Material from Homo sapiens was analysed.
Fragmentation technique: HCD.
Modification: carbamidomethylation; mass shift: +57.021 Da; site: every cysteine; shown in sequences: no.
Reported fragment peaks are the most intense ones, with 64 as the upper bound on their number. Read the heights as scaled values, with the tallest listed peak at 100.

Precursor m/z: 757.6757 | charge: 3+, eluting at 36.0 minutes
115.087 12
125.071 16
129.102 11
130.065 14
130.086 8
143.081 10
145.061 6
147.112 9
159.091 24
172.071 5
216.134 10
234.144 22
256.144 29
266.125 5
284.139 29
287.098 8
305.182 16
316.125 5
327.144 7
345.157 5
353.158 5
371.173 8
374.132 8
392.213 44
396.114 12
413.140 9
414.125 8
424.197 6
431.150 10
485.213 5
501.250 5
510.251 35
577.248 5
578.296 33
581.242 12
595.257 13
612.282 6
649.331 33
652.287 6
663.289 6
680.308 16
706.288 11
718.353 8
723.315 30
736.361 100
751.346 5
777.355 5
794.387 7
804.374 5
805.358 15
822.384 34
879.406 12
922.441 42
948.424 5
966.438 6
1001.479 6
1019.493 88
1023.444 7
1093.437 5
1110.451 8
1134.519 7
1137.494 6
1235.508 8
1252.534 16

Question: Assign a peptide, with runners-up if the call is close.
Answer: AASNNHQVGSGNDPWSAWSASK
Conf.: 99%
Other possibilities: none close

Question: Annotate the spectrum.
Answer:
  147.112 y1
  234.144 y2
  305.182 y3
  392.213 y4
  578.296 y5
  649.331 y6
  736.361 y7
  922.441 y8
  1019.493 y9
  510.251 y9 2+
  1134.519 y10
  143.081 b2
  595.257 b6
  723.315 b7
  822.384 b8
  879.406 b9
  966.438 b10
  1137.494 b12
  1252.534 b13
  129.102 y1-H2O
  130.086 y1-NH3
  216.134 y2-H2O
  718.353 y7-H2O
  1001.479 y9-H2O
  501.250 y9-H2O 2+
  125.071 b2-H2O
  577.248 b6-H2O
  706.288 b7-NH3
  353.158 b7-H2O 2+
  804.374 b8-H2O
  805.358 b8-NH3
  948.424 b10-H2O
  1235.508 b13-NH3
  115.087 a2
  794.387 a8
  145.061 internal GS
  172.071 internal GN
  256.144 internal PW-CO
  266.125 internal HQ
  284.139 internal PW
  287.098 internal GND
  316.125 internal SNN
  327.144 internal WSA-H2O
  345.157 internal WSA
  371.173 internal PWS
  374.132 internal SGND
  159.091 imm(W)

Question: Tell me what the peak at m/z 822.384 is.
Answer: The identity of the m/z 822.384 peak is b8: the first 8 residues (AASNNHQV), charge 1+.

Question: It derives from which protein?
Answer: Sorting nexin-9 (SNX9, Q9Y5X1), residues 94 to 115.

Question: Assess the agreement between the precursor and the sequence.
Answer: Error in ppm: -2.1 (calculated m/z 757.6773).